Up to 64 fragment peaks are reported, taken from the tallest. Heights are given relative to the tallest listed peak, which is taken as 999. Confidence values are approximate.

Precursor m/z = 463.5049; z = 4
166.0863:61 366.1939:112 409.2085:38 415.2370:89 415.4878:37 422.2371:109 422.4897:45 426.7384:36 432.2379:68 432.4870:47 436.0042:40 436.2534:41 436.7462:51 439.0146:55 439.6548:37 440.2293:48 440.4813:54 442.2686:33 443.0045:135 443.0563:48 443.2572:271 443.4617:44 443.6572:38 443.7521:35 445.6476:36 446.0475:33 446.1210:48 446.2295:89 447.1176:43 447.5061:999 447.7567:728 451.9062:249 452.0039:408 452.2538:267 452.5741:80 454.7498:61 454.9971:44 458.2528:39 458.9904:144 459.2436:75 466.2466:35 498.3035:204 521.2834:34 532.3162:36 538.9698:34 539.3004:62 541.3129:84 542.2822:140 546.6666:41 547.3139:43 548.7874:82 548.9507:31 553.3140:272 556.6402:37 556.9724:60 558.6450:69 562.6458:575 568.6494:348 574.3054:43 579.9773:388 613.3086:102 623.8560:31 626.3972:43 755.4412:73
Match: ILRDKETRKNRGM[Oxidation]AF (prob. 0.99)
Elemental formula: C78H135N27O23S
Share of listed intensity explained: 50%
Bond coverage: 7 of 14
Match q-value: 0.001
Taxon: Chlamydomonas reinhardtii
Observed mass: 1849.990 Da
Order not shown by the fragments: R3-D4, T7-M13
Identified fragments: y(1) = 166.0863; y(9)(3+) = 366.1939; y(10)(3+) = 409.2085; precursor-CH4SO(4+) = 447.5061; precursor-CH4SO(4+)+i = 447.7567; y(11)(3+) = 451.9062; b(4) = 498.3035; b(13)(3+) = 538.9698; b(13)(3+)+i = 539.3004; y(13)(3+) = 542.2822; y(9)(2+) = 548.7874; b(14)(3+) = 562.6458; y(14)(3+) = 579.9773; y(10)(2+) = 613.3086; b(5) = 626.3972; b(6) = 755.4412

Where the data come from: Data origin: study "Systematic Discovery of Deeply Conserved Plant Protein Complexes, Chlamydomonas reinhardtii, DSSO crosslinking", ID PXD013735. Material from Chlamydomonas reinhardtii was analysed. Protease: chymotrypsin. Spectra from Orbitrap Fusion Lumos, fragmentation method CID.